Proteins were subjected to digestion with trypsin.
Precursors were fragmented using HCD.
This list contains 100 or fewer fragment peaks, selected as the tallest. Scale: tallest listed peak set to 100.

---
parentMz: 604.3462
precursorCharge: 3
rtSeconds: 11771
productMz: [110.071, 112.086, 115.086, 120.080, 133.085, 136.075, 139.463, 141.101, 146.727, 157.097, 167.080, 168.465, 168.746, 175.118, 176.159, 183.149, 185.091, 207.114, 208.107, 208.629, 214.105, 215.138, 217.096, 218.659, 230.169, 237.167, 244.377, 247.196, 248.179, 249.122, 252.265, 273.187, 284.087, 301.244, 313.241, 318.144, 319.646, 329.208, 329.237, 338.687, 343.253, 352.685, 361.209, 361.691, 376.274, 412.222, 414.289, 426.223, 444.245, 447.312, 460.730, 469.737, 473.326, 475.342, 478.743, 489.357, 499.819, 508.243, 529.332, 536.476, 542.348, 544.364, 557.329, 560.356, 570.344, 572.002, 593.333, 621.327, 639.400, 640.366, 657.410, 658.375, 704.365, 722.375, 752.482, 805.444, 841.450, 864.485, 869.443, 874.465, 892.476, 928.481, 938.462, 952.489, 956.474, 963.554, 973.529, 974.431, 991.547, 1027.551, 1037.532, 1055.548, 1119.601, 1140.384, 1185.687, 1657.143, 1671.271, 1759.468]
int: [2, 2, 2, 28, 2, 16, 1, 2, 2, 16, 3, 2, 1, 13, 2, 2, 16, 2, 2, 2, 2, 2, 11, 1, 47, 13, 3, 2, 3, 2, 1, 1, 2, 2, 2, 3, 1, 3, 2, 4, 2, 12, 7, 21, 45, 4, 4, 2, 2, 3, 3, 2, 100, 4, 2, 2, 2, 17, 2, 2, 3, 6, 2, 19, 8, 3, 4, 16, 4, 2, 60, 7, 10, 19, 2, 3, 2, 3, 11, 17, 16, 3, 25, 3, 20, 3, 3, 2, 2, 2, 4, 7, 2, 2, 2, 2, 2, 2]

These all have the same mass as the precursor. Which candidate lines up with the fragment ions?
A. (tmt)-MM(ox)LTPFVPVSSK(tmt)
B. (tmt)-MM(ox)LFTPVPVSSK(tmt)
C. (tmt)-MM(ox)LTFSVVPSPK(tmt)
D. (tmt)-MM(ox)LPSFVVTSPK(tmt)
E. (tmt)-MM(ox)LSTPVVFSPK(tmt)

Answer C: (tmt)-MM(ox)LTFSVVPSPK(tmt). Matched b and y ions stand at 5 for A, 5 for B, 13 for C, 8 for D and 7 for E.

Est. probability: 0.98
Fragment matches: F immonium 120.08; PS-CO internal 157.10; PS-H2O internal 167.08; PS internal 185.09; LT internal 215.14; tag ion 230.17; y2++ 237.17; TF internal 249.12; y4++ 329.21; b1 361.21; y1 376.27; b2-CH4SO 444.25; y2 473.33; b2 508.24; y3-H2O 542.35; b3-CH4SO 557.33; y3 560.36; a3 593.33; b3 621.33; y4-H2O 639.40; y4 657.41; b4-CH4SO 658.38; b4-H2O 704.37; b4 722.38; b5-CH4SO 805.44; a5 841.45; b5 869.44; b6-CH4SO 892.48; a6 928.48; b6-H2O 938.46; b6 956.47; b7-CH4SO 991.55; a7 1027.55; b7-H2O 1037.53; b7 1055.55